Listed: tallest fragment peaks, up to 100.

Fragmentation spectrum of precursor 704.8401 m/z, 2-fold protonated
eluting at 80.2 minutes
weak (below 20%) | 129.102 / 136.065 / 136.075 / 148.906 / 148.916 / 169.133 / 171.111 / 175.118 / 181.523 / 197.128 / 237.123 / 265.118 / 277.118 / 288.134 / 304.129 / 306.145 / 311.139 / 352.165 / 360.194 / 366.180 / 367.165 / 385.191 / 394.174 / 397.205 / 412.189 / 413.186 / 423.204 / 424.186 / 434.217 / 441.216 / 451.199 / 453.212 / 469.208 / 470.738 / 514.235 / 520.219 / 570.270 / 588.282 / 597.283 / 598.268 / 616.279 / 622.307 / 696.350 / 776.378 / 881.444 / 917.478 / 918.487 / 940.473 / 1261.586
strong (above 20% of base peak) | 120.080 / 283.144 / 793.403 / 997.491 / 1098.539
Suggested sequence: FYTGFPVYC[Carbamidomethyl]VR, probability 0.99
Mods: carbamidomethylation on C9; Molecular formula: C68H93N15O16S; Mass error: +0.8 ppm; Matched intensity: 87%; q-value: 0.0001; From protein: Uncharacterized protein (KIW84_071829, A0A9D4ZU85); Neutral mass: 1407.666 Da
Peak assignments:
m/z 175.118: y1
m/z 434.217: y3
m/z 597.283: y4
m/z 696.350: y5
m/z 793.403: y6
m/z 397.205: y6++
m/z 940.473: y7
m/z 470.738: y7++
m/z 997.491: y8
m/z 1098.539: y9
m/z 311.139: b2
m/z 412.189: b3
m/z 469.208: b4
m/z 616.279: b5
m/z 776.378: y6-NH3
m/z 394.174: b3-H2O
m/z 451.199: b4-H2O
m/z 598.268: b5-H2O
m/z 283.144: a2
m/z 441.216: a4
m/z 588.282: a5
m/z 169.133: internal PV-CO
m/z 197.128: internal PV
m/z 237.123: internal YT-CO
m/z 265.118: internal YT
m/z 288.134: internal TGF-H2O
m/z 306.145: internal TGF
m/z 360.194: internal PVY
m/z 520.219: internal PVYC[Carbamidomethyl]
m/z 120.080: imm F
m/z 136.075: imm Y

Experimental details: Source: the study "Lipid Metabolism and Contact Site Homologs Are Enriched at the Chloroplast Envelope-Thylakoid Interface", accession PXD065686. The sample material stems from Lathyrus oleraceus. The peptides come from proteins digested with trypsin. The instrument used was Orbitrap Eclipse.